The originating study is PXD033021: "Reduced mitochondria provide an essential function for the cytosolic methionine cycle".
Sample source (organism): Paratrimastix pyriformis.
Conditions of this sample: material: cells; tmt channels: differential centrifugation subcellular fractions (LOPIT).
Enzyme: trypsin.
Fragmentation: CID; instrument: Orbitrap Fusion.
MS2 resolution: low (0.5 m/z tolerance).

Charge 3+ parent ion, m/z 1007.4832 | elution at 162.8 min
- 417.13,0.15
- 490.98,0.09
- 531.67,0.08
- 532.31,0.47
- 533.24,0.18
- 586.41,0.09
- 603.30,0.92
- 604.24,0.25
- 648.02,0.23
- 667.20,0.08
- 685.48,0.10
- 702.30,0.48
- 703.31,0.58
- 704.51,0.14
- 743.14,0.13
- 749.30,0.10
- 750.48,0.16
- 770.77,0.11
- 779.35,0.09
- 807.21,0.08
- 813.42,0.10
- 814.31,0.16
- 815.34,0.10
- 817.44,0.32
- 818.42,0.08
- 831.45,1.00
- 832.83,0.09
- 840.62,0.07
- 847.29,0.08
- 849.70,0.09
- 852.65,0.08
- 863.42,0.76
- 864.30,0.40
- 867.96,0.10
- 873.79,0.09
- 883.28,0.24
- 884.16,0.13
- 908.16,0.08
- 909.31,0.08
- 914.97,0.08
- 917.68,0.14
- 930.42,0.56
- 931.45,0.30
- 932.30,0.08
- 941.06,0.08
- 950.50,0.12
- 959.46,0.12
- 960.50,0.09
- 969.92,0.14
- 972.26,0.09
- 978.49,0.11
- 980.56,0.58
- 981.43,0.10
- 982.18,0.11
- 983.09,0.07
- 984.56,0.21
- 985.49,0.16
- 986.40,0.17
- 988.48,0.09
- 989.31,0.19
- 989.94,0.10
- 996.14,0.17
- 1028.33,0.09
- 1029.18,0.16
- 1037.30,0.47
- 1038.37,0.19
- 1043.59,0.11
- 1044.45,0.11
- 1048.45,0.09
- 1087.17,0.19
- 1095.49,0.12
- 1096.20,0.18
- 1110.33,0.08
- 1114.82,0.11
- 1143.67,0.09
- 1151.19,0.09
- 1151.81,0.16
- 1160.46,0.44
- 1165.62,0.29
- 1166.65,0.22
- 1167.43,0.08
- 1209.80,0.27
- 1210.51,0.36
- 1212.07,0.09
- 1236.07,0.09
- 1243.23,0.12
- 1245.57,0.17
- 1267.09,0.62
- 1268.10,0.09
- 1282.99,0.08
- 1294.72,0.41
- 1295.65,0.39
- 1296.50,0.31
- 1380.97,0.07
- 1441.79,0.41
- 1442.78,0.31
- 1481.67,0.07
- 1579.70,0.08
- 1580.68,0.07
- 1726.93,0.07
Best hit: (+229.16)-VC(+57.02)TLNYGQEFGNLC(+47.98)TIVEVADQNR
Match confidence: 85%
Chemical formula: C124[13C]4H203N34[15N]O45S2 | Calculated monoisotopic mass: 3019.4218 Da | Mass error: +2.0 ppm | Observed mass: 3019.428 Da
Identified fragments: y7 at 831.45, y5 at 603.30, b13^2+ at 863.42, b6 at 980.56, b4 at 703.31, y8 at 930.42, y6 at 702.30, b16-H2O^2+ at 1037.30, y4 at 532.31, b18^2+ at 1160.46, b10 at 1441.79, b9 at 1294.72, y11 at 1295.65, b5 at 817.44, b10 isotope at 1442.78, y11 isotope at 1296.50, y8 isotope at 931.45, b8 at 1165.62, b19^2+ at 1209.80, y5 isotope at 604.24, b8 isotope at 1166.65, y4 isotope at 533.24, y3 at 417.13, b17^2+ at 1095.49, y9 at 1043.59, b6 isotope at 981.43, y7-H2O at 813.42, b15^2+ at 989.94, b5 isotope at 818.42, y14 at 1579.70, b12^2+ at 807.21, y14 isotope at 1580.68, y15 at 1726.93, b11-NH3 at 1481.67